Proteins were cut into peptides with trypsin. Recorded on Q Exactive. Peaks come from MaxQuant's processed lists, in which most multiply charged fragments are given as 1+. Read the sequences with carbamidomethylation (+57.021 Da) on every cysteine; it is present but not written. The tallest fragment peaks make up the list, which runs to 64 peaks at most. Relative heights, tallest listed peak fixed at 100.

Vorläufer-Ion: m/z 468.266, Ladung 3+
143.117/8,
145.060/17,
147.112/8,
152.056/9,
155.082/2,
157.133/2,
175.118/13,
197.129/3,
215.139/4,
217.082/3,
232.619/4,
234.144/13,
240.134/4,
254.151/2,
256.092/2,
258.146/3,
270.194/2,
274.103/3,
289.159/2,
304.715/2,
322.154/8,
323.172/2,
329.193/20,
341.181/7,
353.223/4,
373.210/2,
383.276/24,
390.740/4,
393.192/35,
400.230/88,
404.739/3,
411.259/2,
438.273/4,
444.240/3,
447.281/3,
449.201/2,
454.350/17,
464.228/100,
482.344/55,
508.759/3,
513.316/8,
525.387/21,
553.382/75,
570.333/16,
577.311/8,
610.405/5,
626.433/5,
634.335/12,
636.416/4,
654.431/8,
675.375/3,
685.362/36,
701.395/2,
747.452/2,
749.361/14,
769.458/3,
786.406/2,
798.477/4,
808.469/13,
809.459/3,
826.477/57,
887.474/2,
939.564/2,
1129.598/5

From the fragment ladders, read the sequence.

Taking the precursor at m/z 468.266 with its charge of 3+, we get a neutral mass of 1401.776 Da.

Beginning at water plus a proton (19.018), read the y ions from the C-terminus:
y1 175.118: +156.100 = R
y2 322.154: +147.036 = M(+15.99)
y3 393.192: +71.038 = A
y4 464.228: +71.036 = A
y5 577.311: +113.083 = L/I
y6 634.335: +57.024 = G
y7 749.361: +115.026 = tentatively D
Taking the last y ion from MH+ leaves 653.42 = residues not identified by this step

b series, read from the N-terminus, starting from a proton (1.007):
b2 270.194: +269.187 = a gap that may be L/I + R (this step gives no order)
b3 383.276: +113.082 = L/I
b4 482.344: +99.068 = V
b5 553.382: +71.038 = A
b6 654.431: +101.049 = T
b7 769.458: +115.027 = tentatively D
b8 826.477: +57.019 = G
b9 939.564: +113.087 = L/I

Together the steps give <269.187>LVAT<115.027>GLAAM[+15.9949]R, with each open stretch written as its mass. L stands for leucine or isoleucine, which have the same mass.

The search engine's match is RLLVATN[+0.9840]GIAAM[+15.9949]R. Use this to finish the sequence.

RL accounts for the 269.187 gap (calc. 269.185).
N[+0.9840] accounts for the 115.027 gap (calc. 115.027).
Whole peptide: calculated 1401.776 Da, measured 1401.776.

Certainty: high, 99%
Peak identities:
y4 464.228
y4-CH4SO 400.230
b5 553.382
b8 826.477
b4 482.344
y7-CH4SO 685.362
y3 393.192
b3 383.276
a5 525.387
y3-CH4SO 329.193
a4 454.350
y6-CH4SO 570.333
y7 749.361
b8-H2O 808.469
y1 175.118
y6 634.335
y2 322.154
y5 577.311
y5-CH4SO 513.316
b6 654.431
a6 626.433
b6-H2O 636.416
y4²⁺ 232.619
int TN[+0.9840]G 274.103
b8-H2O²⁺ 404.739
b8-NH3 809.459
b7 769.458
int TN[+0.9840] 217.082
b2 270.194
y8-CH4SO 786.406
b9 939.564
y5²⁺ 289.159
int TN[+0.9840]G-H2O 256.092